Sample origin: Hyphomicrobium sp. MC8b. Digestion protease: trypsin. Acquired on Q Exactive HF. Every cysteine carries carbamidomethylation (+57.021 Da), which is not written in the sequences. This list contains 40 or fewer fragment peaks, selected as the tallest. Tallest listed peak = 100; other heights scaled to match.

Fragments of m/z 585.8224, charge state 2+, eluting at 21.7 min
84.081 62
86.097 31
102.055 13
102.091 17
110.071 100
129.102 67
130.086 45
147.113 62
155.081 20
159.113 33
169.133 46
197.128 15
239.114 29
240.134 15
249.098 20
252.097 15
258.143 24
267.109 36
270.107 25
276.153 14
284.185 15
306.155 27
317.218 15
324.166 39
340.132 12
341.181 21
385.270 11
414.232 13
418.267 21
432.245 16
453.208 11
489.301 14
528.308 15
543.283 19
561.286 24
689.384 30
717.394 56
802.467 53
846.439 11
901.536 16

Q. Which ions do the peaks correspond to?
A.
y1 147.113
y2 276.153
y4 432.245
y5 561.286
y6 689.384
y7 802.467
y8 901.536
y10++ 528.308
b3 270.107
y1-H2O 129.102
y1-NH3 130.086
y2-H2O 258.143
y4-H2O 414.232
b3-H2O 252.097
imm K-NH3 84.081
imm L/I 86.097
imm E 102.055

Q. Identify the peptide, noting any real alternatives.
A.
* DGPVLKEGVEK | 99%
Likely interfering peptide: SVHEPMATGLK (2+, m/z 585.30): y3 317.218, b3 324.166, y4 418.267, b4 453.208, y5 489.301, y7 717.394, y8 846.439